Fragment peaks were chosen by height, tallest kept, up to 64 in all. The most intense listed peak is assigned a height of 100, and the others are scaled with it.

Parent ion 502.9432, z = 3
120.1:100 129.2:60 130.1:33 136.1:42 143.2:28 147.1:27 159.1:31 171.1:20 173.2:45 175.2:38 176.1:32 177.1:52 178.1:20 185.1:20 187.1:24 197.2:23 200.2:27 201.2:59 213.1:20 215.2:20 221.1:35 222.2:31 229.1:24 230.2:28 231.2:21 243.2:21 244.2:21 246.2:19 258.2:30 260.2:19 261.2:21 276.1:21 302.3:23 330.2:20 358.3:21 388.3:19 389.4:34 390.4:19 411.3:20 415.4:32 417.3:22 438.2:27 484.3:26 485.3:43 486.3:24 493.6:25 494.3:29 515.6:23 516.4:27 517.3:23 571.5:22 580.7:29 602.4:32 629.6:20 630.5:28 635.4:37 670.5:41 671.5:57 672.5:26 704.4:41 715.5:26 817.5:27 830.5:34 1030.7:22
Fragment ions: y1 +R = 175.2, y3 +IE = 417.3, y5 +GK = 602.4, y6 +I = 715.5, y6++ = 358.3, y7 +D = 830.5, y9 +TV = 1030.7, y10++ +E = 580.7, a2 = 221.1, b3-H2O or b6-H2O++ = 330.2, imm(F) = 120.1
Call: FTVETVDIGKIER (prob. 99%)
PTMs: none; Elemental formula: C67H111N17O22; Precursor error: -0.8 ppm; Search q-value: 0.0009; From protein: PLAT domain-containing protein (A0A913YSR0); Observed mass: 1505.808 Da; Order not shown by the fragments: F1-V3, T5-V6, G9-K10, I11-E12

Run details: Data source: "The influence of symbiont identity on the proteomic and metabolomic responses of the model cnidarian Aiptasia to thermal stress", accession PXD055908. Sample from Exaiptasia diaphana. Recorded for this sample: material: host tissue fraction (symbionts removed). The sample was digested using trypsin. Note that the data were acquired on Orbitrap Fusion Lumos with HCD fragmentation. Expect fragment mass errors of up to 0.5 m/z.